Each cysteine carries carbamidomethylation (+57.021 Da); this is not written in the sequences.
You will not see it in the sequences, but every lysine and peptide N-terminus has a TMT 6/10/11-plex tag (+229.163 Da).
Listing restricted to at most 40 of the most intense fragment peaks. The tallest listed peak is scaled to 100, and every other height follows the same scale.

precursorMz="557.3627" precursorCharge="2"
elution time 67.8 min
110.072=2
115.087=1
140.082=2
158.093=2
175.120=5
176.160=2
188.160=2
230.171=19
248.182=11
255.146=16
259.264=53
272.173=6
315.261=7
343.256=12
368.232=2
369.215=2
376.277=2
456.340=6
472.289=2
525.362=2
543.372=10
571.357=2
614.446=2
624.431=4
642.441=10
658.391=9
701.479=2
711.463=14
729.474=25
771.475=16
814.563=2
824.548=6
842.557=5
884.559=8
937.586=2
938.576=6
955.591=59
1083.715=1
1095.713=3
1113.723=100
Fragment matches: 158.09 y(1)-NH3, 175.12 y(1), 230.17 intact tag, 255.15 y(2)-NH3, 272.17 y(2), 315.26 a(1), 343.26 b(1), 368.23 y(3)-NH3, 456.34 b(2), 472.29 y(4), 525.36 b(3)-H2O, 543.37 b(3), 571.36 y(5), 614.45 a(4), 624.43 b(4)-H2O, 642.44 b(4), 658.39 y(6), 701.48 a(5), 711.46 b(5)-H2O, 729.47 b(5), 771.48 y(7), 814.56 a(6), 824.55 b(6)-H2O, 842.56 b(6), 1113.72 prec
Assignment: LISVSLPR
Conf.: very strong, 99%
Other possibilities: none
Modified residues: only the fixed ones | Molecular formula: C48[13C]4H93N12[15N]O13 | Theoretical neutral mass: 1112.7120 Da | Mass error: -1.1 ppm | Intensity explained: 65% | Bond coverage: 7 of 7 | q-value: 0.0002 | From protein: Large ribosomal subunit protein uL5 (rplE, P12877) | Location: 103-110 | Order not shown by the fragments: none

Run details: The sample was prepared from Bacillus subtilis PY79. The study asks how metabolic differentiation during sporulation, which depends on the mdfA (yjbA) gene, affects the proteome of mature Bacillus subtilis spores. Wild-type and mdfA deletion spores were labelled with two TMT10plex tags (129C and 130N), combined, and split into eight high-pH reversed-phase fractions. Sample details: strain: PY79; material: mature spores; extract: high pH reversed-phase peptide fraction; fraction: 8. Digestion: trypsin. Tandem mass spectra were obtained on Orbitrap Fusion.